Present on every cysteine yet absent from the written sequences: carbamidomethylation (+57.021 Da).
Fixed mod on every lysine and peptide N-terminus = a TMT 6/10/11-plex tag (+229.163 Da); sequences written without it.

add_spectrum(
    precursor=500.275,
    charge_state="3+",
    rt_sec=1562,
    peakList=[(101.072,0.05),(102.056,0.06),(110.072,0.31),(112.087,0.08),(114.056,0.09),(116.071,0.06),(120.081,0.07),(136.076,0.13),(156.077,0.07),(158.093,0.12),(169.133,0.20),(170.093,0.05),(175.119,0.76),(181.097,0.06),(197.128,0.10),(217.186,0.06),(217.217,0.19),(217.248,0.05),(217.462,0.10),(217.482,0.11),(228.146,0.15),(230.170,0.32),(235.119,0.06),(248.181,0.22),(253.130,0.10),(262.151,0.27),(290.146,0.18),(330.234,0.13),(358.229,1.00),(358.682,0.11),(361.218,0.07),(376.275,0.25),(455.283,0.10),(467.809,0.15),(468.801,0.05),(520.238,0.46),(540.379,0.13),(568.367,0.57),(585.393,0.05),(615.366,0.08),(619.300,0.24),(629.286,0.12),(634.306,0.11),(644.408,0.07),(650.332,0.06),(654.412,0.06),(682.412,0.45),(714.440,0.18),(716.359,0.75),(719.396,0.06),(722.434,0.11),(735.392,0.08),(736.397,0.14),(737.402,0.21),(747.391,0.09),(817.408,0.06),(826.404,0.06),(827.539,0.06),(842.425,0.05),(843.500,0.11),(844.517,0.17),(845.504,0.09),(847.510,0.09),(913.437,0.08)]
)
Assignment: GAPLNTPVTEDR [99%]
Mods: only the fixed ones; Matched intensity: 55%; Backbone bonds with an ion: 9 of 11; Protein match: Electron transfer flavoprotein-ubiquinone oxidoreductase, mitochondrial (Etfdh, Q6UPE1); Organism: Rattus norvegicus; Neutral mass: 1497.803 Da; Order not fixed by the main ion series: G1-A2, T9-E10
Annotated peaks: [(175.12, "y1"), (290.15, "y2"), (520.24, "y4"), (619.30, "y5"), (716.36, "y6"), (358.68, "y6++"), (817.41, "y7"), (358.23, "b2"), (455.28, "b3"), (568.37, "b4"), (682.41, "b5"), (158.09, "y1-NH3"), (913.44, "y8-H2O"), (330.23, "a2"), (654.41, "a5"), (169.13, "PV-CO internal"), (197.13, "PV internal"), (102.06, "E immonium"), (112.09, "R-NH3 immonium"), (230.17, "whole tag")]

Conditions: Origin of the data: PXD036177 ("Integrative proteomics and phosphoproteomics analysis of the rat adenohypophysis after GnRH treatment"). Taxon: Rattus norvegicus. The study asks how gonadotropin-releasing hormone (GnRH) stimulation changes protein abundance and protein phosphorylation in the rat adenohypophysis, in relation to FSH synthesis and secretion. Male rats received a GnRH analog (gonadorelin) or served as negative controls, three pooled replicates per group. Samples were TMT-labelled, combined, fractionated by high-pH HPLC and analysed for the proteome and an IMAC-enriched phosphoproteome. Conditions of this sample: material: adenohypophysis; multiplexed conditions: negative control and GnRH (gonadorelin) treated. Protease for the digest: trypsin. MS/MS on Q Exactive HF, fragmentation by HCD.